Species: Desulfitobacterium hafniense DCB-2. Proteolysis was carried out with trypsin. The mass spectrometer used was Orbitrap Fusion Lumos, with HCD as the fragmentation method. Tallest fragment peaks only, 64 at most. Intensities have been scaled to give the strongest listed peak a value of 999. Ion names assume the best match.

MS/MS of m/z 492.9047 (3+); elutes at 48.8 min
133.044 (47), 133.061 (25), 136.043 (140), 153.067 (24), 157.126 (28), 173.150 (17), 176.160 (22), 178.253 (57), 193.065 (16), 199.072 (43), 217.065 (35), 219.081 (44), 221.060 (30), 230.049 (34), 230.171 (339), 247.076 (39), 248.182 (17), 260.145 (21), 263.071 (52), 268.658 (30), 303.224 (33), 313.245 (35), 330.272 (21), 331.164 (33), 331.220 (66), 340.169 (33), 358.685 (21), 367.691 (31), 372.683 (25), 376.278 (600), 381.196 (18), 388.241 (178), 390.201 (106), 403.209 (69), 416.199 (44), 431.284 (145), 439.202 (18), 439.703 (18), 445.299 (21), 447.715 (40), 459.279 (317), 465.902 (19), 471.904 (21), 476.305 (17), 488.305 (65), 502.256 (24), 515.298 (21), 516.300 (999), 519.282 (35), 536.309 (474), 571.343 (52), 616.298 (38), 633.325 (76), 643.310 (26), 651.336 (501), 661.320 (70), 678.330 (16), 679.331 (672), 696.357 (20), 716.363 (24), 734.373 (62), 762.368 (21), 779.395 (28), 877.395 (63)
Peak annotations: y1 +K[+229.1629] (376.278); y2 +C[+57.0215] (536.309); y2^2+ (268.658); y3 +D (651.336); b1 +[+229.1629]-T (331.220); b2 +G (388.241); b3 +A (459.279); b4 +G (516.300); b5 +M[+31.9898] (679.331); y2-NH3 (519.282); y2-NH3^2+ (260.145); y3-H2O (633.325); y4-CH4SO (734.373); b5-H2O (661.320); b6-CH4SO (762.368); b7-CH4SO (877.395); a1 (303.224); a3 (431.284); a4 (488.305); internal GM[+31.9898]-CO (193.065); internal GM[+31.9898] (221.060); internal M[+15.9949]D (263.071); Imm-C(cam) (133.044); cleaved tag (230.171)
Possible peptides:
  [+229.1629]-TGAGM[+31.9898]M[+15.9949]DC[+57.0215]K[+229.1629] (confidence 0.90)
Elemental formula: C52[13C]8H103N13[15N]2O21S3; Error: +6.7 ppm; Intensity explained: 78%; Bond coverage: 8 of 8; Protein match: Elongation factor Ts (tsf, B8FRG4); Order not shown by the fragments: none